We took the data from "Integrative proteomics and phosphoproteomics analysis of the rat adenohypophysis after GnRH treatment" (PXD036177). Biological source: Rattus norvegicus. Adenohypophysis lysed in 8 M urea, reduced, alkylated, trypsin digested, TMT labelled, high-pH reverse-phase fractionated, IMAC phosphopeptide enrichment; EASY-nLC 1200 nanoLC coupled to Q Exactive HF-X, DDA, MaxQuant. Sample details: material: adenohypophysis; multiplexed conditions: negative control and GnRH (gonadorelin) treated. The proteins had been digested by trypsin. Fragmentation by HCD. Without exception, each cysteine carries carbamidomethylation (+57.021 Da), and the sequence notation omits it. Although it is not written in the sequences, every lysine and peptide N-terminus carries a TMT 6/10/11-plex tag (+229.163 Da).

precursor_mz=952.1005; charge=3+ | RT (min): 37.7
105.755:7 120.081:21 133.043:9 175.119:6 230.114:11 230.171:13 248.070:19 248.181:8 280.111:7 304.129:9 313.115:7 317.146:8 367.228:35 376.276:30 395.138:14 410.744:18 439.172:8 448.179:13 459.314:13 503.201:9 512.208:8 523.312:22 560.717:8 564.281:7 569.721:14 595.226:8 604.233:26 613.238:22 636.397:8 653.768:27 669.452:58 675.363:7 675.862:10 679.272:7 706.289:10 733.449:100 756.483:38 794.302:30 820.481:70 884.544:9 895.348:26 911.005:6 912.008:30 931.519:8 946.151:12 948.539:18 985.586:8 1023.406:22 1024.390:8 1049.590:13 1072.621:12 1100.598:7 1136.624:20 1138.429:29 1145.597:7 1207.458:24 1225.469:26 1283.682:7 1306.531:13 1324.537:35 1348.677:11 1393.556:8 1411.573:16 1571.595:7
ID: ECCDTQDSVSCFSTQSPLM[Oxidation]K 0.99
Modified residues: oxidation on M19 | Formula: C110[13C]8H190N28[15N]2O43S4 | Precursor error: +3.6 ppm | Explained intensity: 73% | Bond coverage: 17 of 19 | Protein's organism: Rattus norvegicus | Residues whose order the peaks leave open: E1-C3
Peak identities: [(120.081, "imm. F"), (133.043, "imm. C(cam)"), (230.114, "TQ internal"), (230.171, "tag ion"), (248.070, "SC internal"), (317.146, "STQ internal"), (367.228, "y4^2"), (376.276, "y1"), (395.138, "SCF internal"), (410.744, "y5^2"), (459.314, "y2-CH4SO"), (523.312, "y2"), (636.397, "y3"), (669.452, "y4-CH4SO"), (679.272, "b3"), (733.449, "y4"), (756.483, "y5-CH4SO"), (794.302, "b4"), (820.481, "y5"), (884.544, "y6-CH4SO"), (895.348, "b5"), (931.519, "y6-NH3"), (948.539, "y6"), (985.586, "y7-CH4SO"), (1023.406, "b6"), (1049.590, "y7"), (1072.621, "y8-CH4SO"), (1136.624, "y8"), (1138.429, "b7"), (1207.458, "b8-H2O"), (1225.469, "b8"), (1283.682, "y9"), (1306.531, "b9-H2O"), (1324.537, "b9"), (1393.556, "b10-H2O"), (1411.573, "b10"), (1571.595, "b11")]